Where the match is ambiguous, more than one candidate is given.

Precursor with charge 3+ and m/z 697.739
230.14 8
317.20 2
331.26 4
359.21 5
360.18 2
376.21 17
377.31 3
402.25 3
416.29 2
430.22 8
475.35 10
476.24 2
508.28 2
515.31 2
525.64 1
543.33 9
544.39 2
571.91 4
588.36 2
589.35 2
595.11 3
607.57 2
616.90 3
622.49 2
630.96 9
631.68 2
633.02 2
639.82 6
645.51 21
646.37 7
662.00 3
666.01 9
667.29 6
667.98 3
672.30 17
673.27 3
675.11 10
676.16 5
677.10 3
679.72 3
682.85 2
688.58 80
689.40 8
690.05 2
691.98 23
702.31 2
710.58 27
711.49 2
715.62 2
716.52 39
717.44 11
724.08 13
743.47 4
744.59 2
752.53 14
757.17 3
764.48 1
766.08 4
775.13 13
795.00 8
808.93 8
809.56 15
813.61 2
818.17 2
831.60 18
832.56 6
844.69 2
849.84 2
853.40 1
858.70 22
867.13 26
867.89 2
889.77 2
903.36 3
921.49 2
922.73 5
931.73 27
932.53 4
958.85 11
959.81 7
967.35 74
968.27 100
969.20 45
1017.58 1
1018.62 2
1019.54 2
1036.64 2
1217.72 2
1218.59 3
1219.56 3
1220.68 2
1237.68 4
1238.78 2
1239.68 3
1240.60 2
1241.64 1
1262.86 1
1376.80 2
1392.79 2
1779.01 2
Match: [+229.1629]-EALEAC[+57.0215]K[+229.1629]DAGLVK[+229.1629]
Confidence: very high, 99%
Modifications: a TMT 6/10/11-plex tag on the N-terminus, carbamidomethylation on C6, a TMT 6/10/11-plex tag on K7 and a TMT 6/10/11-plex tag on K13
Elemental formula: C83[13C]12H162N19[15N]3O27S
Calculated monoisotopic mass: 2090.2014 Da
Backbone bonds with an ion: 12 of 12
Source protein: Aldo-keto reductase family 1 member D1 (Akr1d1, P31210)
Protein positions: 151-163
Organism: Rattus norvegicus
Termini: one end was not made by the enzyme
Order taken from the database: none
Fragment assignments:
688.58 → b8²⁺
716.52 → y5
710.58 → y9²⁺
867.13 → y12²⁺
691.98 → precursor-H2O³⁺
858.70 → b12²⁺
645.51 → y4
831.60 → y6 or y11²⁺
672.30 → b4
376.21 → y1
752.53 → b10²⁺
775.13 → y10²⁺
724.08 → b9²⁺
717.44 → y5 M+1
675.11 → y8²⁺
475.35 → y2
630.96 → b7²⁺
543.33 → b3
666.01 → y8-H2O²⁺
808.93 → b11²⁺
430.22 → b2
646.37 → y4 M+1
743.47 → b5
766.08 → y10-H2O²⁺
331.26 → a1
595.11 → y7²⁺
377.31 → y1 M+1
903.36 → b6
402.25 → a2
673.27 → b4 M+1
588.36 → y3
544.39 → b3 M+1
476.24 → y2 M+1
744.59 → b5 M+1

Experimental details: The sample is from Rattus norvegicus. Peptides were generated by digestion with trypsin. Tandem mass spectra were obtained on Orbitrap Fusion Lumos by means of CID fragmentation. Expect fragment mass errors of up to 0.5 m/z.